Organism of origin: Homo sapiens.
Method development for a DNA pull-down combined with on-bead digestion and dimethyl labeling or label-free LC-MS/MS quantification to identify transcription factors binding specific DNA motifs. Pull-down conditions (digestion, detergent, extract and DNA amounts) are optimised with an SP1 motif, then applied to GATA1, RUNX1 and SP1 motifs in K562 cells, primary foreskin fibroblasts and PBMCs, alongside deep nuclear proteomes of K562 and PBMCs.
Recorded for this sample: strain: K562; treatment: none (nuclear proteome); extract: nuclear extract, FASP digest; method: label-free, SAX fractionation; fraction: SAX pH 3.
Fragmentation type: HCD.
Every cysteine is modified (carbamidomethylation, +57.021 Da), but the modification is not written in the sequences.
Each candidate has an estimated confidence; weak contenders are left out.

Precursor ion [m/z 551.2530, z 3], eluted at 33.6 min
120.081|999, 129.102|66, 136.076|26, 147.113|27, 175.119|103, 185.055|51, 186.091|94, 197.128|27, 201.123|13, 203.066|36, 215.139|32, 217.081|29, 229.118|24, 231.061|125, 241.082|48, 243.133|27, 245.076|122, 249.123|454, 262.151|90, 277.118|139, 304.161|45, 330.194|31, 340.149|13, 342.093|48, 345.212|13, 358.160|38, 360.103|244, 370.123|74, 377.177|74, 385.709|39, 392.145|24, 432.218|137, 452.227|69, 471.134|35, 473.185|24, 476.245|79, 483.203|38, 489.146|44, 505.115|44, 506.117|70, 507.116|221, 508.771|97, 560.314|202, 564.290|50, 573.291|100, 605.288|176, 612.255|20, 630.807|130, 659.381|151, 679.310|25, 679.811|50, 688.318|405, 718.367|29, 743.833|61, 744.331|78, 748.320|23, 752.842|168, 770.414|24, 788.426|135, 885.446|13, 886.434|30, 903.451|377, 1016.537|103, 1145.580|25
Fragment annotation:
120.081	immonium F
175.119	y(1)
201.123	internal ID-CO
203.066	internal DD-CO
215.139	internal EI-CO
217.081	internal ED-CO
229.118	internal ID
231.061	internal DD
243.133	internal EI
245.076	internal ED
249.123	a(2)
277.118	b(2)
304.161	y(2)
330.194	y(5) 2+
340.149	internal DEI-H2O
342.093	internal EDD-H2O
358.160	internal DEI
360.103	internal EDD
385.709	y(6)-H2O 2+
392.145	b(3)
432.218	y(3)
452.227	y(7) 2+
473.185	internal DDEI
489.146	internal EDDE
508.771	y(8) 2+
560.314	y(4)
564.290	y(9)-H2O 2+
573.291	y(9) 2+
630.807	y(10) 2+
659.381	y(5)
679.310	y(11)-H2O 2+
679.811	y(11)-NH3 2+
688.318	y(11) 2+
743.833	y(12)-H2O 2+
744.331	y(12)-NH3 2+
752.842	y(12) 2+
770.414	y(6)-H2O
788.426	y(6)
885.446	y(7)-H2O
886.434	y(7)-NH3
903.451	y(7)
1016.537	y(8)
1145.580	y(9)
Match: FEDDEIDEVKQER
Reliability: 99%
Intensity explained: 79%
Bond coverage: 12 of 12